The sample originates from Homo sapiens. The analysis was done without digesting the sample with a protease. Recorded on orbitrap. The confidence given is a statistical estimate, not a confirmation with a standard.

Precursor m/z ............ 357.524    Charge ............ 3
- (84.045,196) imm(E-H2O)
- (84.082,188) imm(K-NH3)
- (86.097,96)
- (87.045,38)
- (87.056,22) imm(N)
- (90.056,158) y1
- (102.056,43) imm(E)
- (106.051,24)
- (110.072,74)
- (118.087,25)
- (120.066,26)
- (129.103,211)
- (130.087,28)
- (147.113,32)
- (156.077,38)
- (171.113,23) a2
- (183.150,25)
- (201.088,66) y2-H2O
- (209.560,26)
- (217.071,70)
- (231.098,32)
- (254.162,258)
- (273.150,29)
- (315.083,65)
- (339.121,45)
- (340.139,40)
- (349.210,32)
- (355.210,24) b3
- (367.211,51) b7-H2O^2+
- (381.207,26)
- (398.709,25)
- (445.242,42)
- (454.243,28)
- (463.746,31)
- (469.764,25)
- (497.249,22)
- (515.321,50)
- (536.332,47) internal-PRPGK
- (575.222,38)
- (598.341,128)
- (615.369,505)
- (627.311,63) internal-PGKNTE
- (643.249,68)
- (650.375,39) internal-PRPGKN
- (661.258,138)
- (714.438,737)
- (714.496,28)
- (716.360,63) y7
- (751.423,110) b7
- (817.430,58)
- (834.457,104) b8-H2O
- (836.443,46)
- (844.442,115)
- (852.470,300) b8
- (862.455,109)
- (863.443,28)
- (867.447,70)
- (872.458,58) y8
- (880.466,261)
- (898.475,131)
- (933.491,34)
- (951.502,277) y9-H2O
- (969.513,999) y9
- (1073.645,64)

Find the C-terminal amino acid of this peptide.
Alanine, symbol A.

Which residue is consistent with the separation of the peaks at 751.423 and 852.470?
gap=101.047; residue=threonine (T); residue mass=101.048

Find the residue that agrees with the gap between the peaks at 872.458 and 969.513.
gap=97.055; residue=proline (P); residue mass=97.053

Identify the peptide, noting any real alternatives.
TPRPGKNTEA, 0.99

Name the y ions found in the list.
y1, y7, y8 and y9.